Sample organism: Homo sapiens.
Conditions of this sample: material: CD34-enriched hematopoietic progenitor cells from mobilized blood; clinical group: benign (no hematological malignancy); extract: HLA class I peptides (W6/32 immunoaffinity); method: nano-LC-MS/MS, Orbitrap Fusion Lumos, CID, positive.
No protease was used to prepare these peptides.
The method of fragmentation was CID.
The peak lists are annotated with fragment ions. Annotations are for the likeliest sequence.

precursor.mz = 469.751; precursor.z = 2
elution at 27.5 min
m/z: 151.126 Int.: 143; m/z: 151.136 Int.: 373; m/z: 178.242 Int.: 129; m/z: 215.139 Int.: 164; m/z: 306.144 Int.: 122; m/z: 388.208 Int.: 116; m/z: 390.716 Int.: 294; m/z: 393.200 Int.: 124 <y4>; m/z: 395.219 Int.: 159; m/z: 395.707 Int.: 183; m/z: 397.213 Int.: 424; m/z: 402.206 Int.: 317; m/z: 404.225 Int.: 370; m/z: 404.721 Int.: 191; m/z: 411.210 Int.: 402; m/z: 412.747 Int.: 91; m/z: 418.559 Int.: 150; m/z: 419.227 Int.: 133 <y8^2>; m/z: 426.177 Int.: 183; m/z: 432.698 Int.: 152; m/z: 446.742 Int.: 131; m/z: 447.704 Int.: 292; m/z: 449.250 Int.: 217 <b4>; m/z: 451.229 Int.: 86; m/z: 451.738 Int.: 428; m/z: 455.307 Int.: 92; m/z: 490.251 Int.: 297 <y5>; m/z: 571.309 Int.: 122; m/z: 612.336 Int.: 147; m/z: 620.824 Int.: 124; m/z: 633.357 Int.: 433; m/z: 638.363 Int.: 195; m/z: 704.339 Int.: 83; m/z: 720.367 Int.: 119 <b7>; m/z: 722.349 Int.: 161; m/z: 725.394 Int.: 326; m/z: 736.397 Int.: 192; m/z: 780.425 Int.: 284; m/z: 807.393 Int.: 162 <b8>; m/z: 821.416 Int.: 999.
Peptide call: TPIHPSSSL
Assignment confidence: high
Mods: none | Chemical formula: C41H67N11O14 | Bond coverage: 5 of 8 | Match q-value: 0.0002 | Protein match: Endothelial transcription factor GATA-2 (GATA2, P23769) | Protein positions: 457-465 | Order not shown by the fragments: P2-H4